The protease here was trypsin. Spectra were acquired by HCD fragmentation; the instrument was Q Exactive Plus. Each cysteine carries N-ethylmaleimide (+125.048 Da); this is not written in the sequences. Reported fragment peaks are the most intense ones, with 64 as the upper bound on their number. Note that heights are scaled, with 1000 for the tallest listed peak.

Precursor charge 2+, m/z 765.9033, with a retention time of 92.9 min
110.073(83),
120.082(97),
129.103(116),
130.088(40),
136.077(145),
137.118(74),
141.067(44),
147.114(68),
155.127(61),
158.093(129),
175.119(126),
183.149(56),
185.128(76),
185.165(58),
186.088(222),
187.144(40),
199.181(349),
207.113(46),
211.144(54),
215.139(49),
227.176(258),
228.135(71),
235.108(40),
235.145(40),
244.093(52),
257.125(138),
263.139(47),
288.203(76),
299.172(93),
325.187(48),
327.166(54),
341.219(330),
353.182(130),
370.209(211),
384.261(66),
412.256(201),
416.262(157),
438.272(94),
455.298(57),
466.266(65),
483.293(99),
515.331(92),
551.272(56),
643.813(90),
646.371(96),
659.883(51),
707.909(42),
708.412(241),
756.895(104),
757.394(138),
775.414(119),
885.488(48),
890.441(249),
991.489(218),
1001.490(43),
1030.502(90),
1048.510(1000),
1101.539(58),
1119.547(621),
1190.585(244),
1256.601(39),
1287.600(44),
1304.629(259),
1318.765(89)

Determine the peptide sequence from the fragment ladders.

The neutral mass of the precursor (m/z 765.9033, 2+) is 1529.792 Da.

y ions, from the C-terminus, starting at water plus a proton (19.018):
y1 175.119: +156.101 = R
y2 288.203: +113.084 = L/I
y3 416.262: +128.059 = Q
y4 515.331: +99.069 = V
y5 646.371: +131.040 = M
y6 775.414: +129.043 = E
y7 890.441: +115.027 = D
y8 991.489: +101.048 = T
y9 1048.510: +57.021 = G
y10 1119.547: +71.037 = A
y11 1190.585: +71.038 = A
y12 1304.629: +114.044 = N
Delta mass, final y ion to intact peptide (MH+): 226.17 = tentatively L/I + L/I

b ions in order from the N-terminus, measured from a proton (1.007):
b2 227.176: +226.169 = tentatively L/I + L/I
b3 341.219: +114.043 = N
b4 412.256: +71.037 = A
b5 483.293: +71.037 = A

So far the sequence reads <gap 226.169>NAAGTDEMVQLR, with masses in place of the unread parts. I and L are not distinguished.

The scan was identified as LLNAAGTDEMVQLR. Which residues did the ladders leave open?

LL weighs 226.168, for the gap of 226.169.
Whole peptide: calculated 1529.787 Da, measured 1529.792.

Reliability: almost certain, 99%
Identified fragments: 158.093 -> y1-NH3+; 175.119 -> y1+; 186.088 -> internal-NA; 199.181 -> a2+; 227.176 -> b2+; 228.135 -> internal-LN; 257.125 -> internal-NAA; 288.203 -> y2+; 299.172 -> internal-LNA; 341.219 -> b3+; 370.209 -> internal-LNAA; 384.261 -> a4+; 412.256 -> b4+; 416.262 -> y3+; 455.298 -> a5+; 466.266 -> b5-NH3+; 483.293 -> b5+; 515.331 -> y4+; 551.272 -> y10-H2O++; 643.813 -> y12-H2O++; 646.371 -> y5+; 756.895 -> precursor-H2O++; 757.394 -> precursor-NH3++; 775.414 -> y6+; 890.441 -> y7+; 991.489 -> y8+; 1030.502 -> y9-H2O+; 1048.510 -> y9+; 1101.539 -> y10-H2O+; 1119.547 -> y10+; 1190.585 -> y11+; 1287.600 -> y12-NH3+; 1304.629 -> y12+